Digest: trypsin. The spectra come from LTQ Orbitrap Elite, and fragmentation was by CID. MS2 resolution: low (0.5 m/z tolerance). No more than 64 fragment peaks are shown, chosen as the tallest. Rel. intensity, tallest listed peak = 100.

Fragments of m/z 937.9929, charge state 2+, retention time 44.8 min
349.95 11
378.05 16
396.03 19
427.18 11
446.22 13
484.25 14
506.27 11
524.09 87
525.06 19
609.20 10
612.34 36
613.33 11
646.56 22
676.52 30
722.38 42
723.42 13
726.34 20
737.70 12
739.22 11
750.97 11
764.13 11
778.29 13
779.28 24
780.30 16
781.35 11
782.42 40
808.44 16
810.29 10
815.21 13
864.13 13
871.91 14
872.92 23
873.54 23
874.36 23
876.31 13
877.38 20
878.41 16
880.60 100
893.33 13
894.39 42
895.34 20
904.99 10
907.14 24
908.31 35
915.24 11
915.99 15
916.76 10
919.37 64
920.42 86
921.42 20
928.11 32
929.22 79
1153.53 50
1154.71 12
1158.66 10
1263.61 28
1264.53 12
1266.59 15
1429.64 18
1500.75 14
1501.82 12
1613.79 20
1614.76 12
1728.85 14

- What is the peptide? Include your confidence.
  DRVIQPTGNGDLYALDK 0.90

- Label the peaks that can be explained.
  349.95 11 ?
378.05 16 ?
396.03 19 ?
427.18 11 ?
446.22 13 y4
484.25 14 b4
506.27 11 ?
524.09 87 ?
525.06 19 ?
609.20 10 y5
612.34 36 b5
613.33 11 b5 isotope
646.56 22 ?
676.52 30 ?
722.38 42 y6
723.42 13 y6 isotope
726.34 20 ?
737.70 12 ?
739.22 11 ?
750.97 11 b14++
764.13 11 ?
778.29 13 ?
779.28 24 ?
780.30 16 ?
781.35 11 ?
782.42 40 a7
808.44 16 ?
810.29 10 b7
815.21 13 ?
864.13 13 ?
871.91 14 ?
872.92 23 ?
873.54 23 ?
874.36 23 ?
876.31 13 ?
877.38 20 y8-NH3
878.41 16 ?
880.60 100 y16++
893.33 13 ?
894.39 42 y8
895.34 20 y8 isotope
904.99 10 ?
907.14 24 ?
908.31 35 ?
915.24 11 ?
915.99 15 ?
916.76 10 ?
919.37 64 ?
920.42 86 ?
921.42 20 ?
928.11 32 ?
929.22 79 precursor-H2O++
1153.53 50 b11
1154.71 12 b11 isotope
1158.66 10 ?
1263.61 28 y12
1264.53 12 y12 isotope
1266.59 15 b12
1429.64 18 b13
1500.75 14 b14
1501.82 12 b14 isotope
1613.79 20 b15
1614.76 12 b15 isotope
1728.85 14 b16

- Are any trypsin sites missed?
  Uncut after R2; total 1.

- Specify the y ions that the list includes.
  y4, y5, y6, y8, y12 and y16.

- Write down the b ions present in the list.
  b4, b5, b7, b11, b12, b13, b14, b15 and b16.

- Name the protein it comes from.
  Pyrrolo-quinoline quinone repeat domain-containing protein (BAE27_10565, A0A1E7YL61), residues 418 to 434.